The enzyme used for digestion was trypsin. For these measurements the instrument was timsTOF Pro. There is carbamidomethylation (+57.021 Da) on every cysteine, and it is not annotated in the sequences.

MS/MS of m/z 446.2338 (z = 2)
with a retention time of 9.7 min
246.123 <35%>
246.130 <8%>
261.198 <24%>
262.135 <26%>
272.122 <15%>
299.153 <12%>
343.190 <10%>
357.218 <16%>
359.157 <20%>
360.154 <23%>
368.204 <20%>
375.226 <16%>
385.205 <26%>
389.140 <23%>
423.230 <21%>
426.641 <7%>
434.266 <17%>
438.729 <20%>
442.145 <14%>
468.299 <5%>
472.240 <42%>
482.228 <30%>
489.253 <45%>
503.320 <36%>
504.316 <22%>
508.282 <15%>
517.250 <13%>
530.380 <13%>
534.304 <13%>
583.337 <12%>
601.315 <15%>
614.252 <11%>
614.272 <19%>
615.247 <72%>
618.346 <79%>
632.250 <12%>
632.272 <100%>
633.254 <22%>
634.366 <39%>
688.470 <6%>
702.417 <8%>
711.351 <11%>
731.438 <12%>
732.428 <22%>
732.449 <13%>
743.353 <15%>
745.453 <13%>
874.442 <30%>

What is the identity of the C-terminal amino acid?
Lysine, i.e. K.

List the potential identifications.
CIDKDLK
How sure: high
Alternatives: n/a

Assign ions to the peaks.
a2: 246.130
y3-18: 357.218
internal DKD: 359.157
y3: 375.226
internal IDKD: 472.240
a4: 489.253
y4: 503.320
b4: 517.250
y5-17: 601.315
b5-18: 614.252
b5-17: 615.247
y5: 618.346
b5: 632.272
y6: 731.438

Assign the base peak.
m/z 632.272 corresponds to b5, i.e. the first 5 residues (CIDKD), charge 1+.

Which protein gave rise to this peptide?
Membrane fusion protein, cobalt-zinc-cadmium efflux system (SAMN05444388_10748, A0A1M5QIK6), residues 32 to 38.

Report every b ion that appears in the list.
b4 and b5.

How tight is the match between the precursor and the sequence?
Theoretical m/z 446.2339; mass error -0.1 ppm.